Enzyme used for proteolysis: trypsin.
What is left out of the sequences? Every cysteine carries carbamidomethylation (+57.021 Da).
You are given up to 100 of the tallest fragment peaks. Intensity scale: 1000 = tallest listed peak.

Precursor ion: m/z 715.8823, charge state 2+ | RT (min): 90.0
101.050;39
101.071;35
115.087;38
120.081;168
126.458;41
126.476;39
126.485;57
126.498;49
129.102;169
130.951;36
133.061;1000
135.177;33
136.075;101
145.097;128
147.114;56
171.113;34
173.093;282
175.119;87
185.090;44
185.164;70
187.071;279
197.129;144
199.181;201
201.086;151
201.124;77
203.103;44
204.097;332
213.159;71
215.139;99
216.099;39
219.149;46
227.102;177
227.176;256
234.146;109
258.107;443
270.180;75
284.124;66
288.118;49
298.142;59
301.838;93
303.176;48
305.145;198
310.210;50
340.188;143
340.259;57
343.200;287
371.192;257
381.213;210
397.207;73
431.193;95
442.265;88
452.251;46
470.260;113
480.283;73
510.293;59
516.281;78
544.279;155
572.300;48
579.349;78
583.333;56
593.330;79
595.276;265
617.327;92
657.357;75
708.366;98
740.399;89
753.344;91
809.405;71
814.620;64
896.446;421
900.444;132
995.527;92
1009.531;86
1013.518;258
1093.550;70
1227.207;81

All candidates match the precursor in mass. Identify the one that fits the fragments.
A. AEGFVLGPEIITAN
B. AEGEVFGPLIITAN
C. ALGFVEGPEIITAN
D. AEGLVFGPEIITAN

Candidate D.

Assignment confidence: 99%
Peak identities: [(120.081, "imm(F)"), (133.061, "y1"), (171.113, "int. GL"), (173.093, "a2"), (185.164, "int. LV-28"), (187.071, "y2-17"), (197.129, "int. IT-18"), (199.181, "int. II-28"), (201.086, "b2"), (204.097, "y2"), (213.159, "int. LV"), (215.139, "int. IT"), (227.102, "int. PE"), (227.176, "int. II"), (258.107, "b3"), (270.180, "int. GLV"), (284.124, "int. GPE"), (288.118, "y3-17"), (305.145, "y3"), (340.188, "int. PEI"), (343.200, "a4"), (371.192, "b4"), (397.207, "int. GPEI"), (431.193, "int. FGPE"), (442.265, "a5"), (452.251, "b5-18"), (470.260, "b5"), (617.327, "b6"), (900.444, "b9"), (1013.518, "b10")]